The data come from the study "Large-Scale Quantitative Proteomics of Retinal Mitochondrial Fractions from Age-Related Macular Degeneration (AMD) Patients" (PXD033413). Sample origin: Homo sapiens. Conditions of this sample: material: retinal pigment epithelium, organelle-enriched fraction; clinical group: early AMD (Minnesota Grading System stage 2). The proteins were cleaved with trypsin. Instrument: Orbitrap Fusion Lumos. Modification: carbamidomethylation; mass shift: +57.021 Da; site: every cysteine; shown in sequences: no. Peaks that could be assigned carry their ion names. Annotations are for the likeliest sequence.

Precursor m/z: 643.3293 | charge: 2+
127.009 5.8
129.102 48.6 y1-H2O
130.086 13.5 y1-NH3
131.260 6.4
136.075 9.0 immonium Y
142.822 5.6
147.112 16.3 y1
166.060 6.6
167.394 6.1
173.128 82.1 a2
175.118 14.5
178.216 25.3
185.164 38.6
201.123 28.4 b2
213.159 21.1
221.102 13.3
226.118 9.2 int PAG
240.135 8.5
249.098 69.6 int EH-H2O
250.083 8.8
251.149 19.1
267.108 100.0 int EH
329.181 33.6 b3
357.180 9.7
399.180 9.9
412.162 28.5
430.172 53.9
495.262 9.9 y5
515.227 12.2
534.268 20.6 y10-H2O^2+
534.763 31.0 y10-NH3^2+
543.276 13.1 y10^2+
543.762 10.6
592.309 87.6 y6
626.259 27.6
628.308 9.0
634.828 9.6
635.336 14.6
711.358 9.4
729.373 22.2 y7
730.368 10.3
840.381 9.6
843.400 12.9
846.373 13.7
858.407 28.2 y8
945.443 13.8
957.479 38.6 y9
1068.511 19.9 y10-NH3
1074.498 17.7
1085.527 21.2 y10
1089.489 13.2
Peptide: SIQVEHPAGGYK
Assignment confidence: confident, 99%
Also possible: none found
Mods: none
Chemical formula: C57H88N16O18
Monoisotopic mass: 1284.6463 Da
Backbone bonds with an ion: 7 of 11
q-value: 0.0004
Organism: Homo sapiens
Neutral mass: 1284.644 Da